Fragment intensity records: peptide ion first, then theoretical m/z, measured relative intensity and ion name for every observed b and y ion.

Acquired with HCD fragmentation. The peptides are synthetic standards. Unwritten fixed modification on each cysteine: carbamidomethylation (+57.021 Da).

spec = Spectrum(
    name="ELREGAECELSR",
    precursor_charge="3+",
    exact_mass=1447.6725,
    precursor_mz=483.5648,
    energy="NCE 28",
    mz_values=[175.12, 188.12, 243.13, 262.15, 328.67, 332.66, 375.24, 393.19, 397.18, 399.24, 473.21, 504.28, 528.28, 585.30, 603.78, 656.34, 660.32, 664.31, 785.38, 793.35, 945.41, 1074.45],
    intensity_values=[17, 3, 3, 56, 2, 36, 88, 5, 2, 4, 2, 100, 3, 8, 23, 39, 8, 98, 40, 16, 4, 5],
    ion=["y1", "y3^2", "b2", "y2", "b6^2", "y5^2", "y3", "b7^2", "y6^2", "b3", "b8^2", "y4", "b4", "b5", "y10^2", "b6", "y11^2", "y5", "b7", "y6", "b8", "b9"]
)

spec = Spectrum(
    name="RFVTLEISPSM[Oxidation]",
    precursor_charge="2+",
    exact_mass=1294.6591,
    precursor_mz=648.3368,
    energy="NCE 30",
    mz_values=[166.05, 253.09, 350.14, 373.71, 403.25, 437.17, 473.77, 504.29, 550.25, 617.38, 746.42, 859.50, 946.54, 1130.62],
    intensity_values=[23, 20, 100, 2, 3, 29, 3, 3, 2, 7, 25, 29, 71, 7],
    ion=["y1", "y2", "y3", "b6^2", "b3", "y4", "b8^2", "b4", "y5", "b5", "b6", "b7", "b8", "b10"]
)

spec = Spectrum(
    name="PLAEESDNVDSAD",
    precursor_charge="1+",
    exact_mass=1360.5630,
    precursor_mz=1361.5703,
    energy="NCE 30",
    mz_values=[211.14, 282.18, 411.22, 540.27, 627.30, 742.33, 856.37, 955.44, 1070.46, 1157.50],
    intensity_values=[41, 57, 75, 79, 35, 100, 63, 64, 45, 13],
    ion=["b2", "b3", "b4", "b5", "b6", "b7", "b8", "b9", "b10", "b11"]
)